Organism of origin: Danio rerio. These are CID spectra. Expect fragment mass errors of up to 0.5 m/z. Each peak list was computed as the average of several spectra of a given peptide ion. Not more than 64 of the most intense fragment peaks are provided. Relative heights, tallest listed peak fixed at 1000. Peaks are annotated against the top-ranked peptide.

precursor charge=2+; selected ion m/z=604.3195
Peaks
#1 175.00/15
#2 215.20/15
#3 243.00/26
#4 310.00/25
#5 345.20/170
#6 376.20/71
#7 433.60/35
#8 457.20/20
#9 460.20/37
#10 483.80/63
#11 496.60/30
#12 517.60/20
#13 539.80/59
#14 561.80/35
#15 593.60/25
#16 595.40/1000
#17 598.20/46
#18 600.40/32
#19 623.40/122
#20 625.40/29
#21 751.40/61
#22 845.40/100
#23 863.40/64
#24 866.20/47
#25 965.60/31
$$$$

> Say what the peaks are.
y1: 175.00
a2: 215.20
b2: 243.00
y3: 345.20
y6++: 376.20
y7++: 433.60
b4: 457.20
y4: 460.20
y9++: 539.80
p-H2O++: 595.40
y5: 623.40
y6: 751.40
b7-H2O: 845.40
b7: 863.40
y8: 965.60

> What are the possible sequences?
ELVDKYDGLR (firm)

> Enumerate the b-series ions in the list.
b2, b4 and b7.